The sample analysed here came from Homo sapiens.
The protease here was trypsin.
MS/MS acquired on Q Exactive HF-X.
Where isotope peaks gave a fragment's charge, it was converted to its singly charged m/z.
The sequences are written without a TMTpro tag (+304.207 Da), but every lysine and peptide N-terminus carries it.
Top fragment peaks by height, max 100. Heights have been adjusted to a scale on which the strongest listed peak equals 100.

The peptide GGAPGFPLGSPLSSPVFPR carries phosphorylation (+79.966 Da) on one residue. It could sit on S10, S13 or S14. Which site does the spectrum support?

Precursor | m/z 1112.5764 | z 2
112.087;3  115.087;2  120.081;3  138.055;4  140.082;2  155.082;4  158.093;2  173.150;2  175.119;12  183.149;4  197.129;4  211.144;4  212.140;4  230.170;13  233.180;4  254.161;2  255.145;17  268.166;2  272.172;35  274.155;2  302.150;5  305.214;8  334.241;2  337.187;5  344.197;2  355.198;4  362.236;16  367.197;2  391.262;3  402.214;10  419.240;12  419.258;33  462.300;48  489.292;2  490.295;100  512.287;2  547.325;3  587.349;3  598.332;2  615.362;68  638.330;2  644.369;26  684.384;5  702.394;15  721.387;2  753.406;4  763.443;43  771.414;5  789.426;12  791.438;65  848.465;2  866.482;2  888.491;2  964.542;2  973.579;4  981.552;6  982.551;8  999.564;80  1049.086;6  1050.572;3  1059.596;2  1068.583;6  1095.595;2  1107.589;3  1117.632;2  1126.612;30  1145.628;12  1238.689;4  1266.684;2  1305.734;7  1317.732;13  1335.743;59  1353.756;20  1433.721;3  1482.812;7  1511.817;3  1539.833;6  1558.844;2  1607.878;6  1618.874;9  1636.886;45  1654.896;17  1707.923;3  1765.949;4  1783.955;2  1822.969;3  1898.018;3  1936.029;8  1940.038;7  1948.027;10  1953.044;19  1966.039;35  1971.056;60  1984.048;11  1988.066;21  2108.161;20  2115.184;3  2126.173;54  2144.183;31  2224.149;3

The site is S10, and the peptide is written GGAPGFPLGS[Phospho]PLSSPVFPR. A modification at S10 accounts for y7 at 789.426 and y9 at 999.564, whereas one at S13 does not. Ion(s) y6 at 702.394, y7 at 789.426 and y9 at 999.564: match for S10, no match for S14.

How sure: 0.98
Assignments: 490.295: b3; 999.564: y9; 615.362: y5; 791.438: b6; 1335.743: y13-H3PO4; 462.300: a3; 1636.886: y16-H3PO4; 763.443: a6; 272.172: y2; 419.258: b2; 644.369: b5; 255.145: y2-NH3; 362.236: b1; 702.394: y6; 175.119: y1; 419.240: y3; 789.426: y7; 402.214: y3-NH3; 305.214: tag ion; 1482.812: y14-H3PO4; 981.552: y9-H2O; 1068.583: y10-H3PO4; 1539.833: y15-H3PO4; 771.414: y7-H2O; 684.384: y6-H2O; 302.150: internal PGF; 1238.689: y12-H3PO4; 197.129: internal PV; 155.082: internal PG; 183.149: internal PL-CO; 211.144: internal PL; 1433.721: y13; 112.087: imm R-NH3; 391.262: a2; 2224.149: precursor; 120.081: imm F; 587.349: b4; 1511.817: b14-H3PO4; 344.197: internal PVF; 598.332: y5-NH3; 512.287: internal PGFPL; 254.161: y2-H2O; 888.491: b7; 268.166: internal PLG; 158.093: y1-NH3; 334.241: a1